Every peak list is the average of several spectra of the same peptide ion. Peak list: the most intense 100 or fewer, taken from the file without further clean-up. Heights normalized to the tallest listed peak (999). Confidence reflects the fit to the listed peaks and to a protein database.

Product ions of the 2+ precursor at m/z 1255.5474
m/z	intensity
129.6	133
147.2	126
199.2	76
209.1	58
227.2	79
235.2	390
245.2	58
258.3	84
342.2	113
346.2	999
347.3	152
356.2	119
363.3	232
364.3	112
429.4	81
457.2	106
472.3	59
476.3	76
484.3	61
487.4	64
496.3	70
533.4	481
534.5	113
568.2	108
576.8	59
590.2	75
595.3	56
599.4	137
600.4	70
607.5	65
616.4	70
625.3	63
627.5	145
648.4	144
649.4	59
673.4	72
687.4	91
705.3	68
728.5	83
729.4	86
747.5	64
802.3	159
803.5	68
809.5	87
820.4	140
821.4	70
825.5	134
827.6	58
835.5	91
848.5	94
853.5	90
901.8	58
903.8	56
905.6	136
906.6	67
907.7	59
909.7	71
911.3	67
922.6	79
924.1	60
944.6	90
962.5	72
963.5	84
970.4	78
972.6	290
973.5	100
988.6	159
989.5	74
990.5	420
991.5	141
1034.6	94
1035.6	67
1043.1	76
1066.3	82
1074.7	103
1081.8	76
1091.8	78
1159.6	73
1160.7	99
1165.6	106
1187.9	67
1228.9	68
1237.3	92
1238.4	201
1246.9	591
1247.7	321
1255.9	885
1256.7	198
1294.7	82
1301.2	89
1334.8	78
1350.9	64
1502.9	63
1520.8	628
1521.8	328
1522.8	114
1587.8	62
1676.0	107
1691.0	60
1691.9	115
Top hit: HPEPEDDGIPEEMEGTVDGLSEK (confidence 0.99)
Mods: none | Formula: C104H160N26O44S | Bonds covered: 16 of 22 | Residues whose order the peaks leave open: H1-P2, P4-D6, G8-I9, P10-E11, S21-E22
Peaks accounted for: 147.2 y1, 235.2 b2, 258.3 y2-H2O, 346.2 b3-H2O, 363.3 y3, 364.3 b3, 476.3 y4, 533.4 y5, 534.5 y5 13C, 648.4 y6, 649.4 y6 13C, 687.4 b6-H2O, 705.3 b6, 729.4 y7-H2O, 747.5 y7, 802.3 b7-H2O, 803.5 b7-H2O 13C, 820.4 b7, 821.4 b7 13C, 848.5 y8, 905.6 y9, 906.6 y9 13C, 962.5 a9, 972.6 b9-H2O, 973.5 b9-H2O 13C, 990.5 b9, 991.5 b9 13C, 1034.6 y10, 1035.6 y10 13C, 1165.6 y11, 1246.9 parent-H2O 2+, 1294.7 y12, 1502.9 y14-H2O, 1520.8 y14, 1521.8 y14 13C, 1587.8 b14-H2O

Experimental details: The sample was sourced from Zea mays. Acquired with HCD fragmentation. Fragment m/z values are accurate only to about 0.5.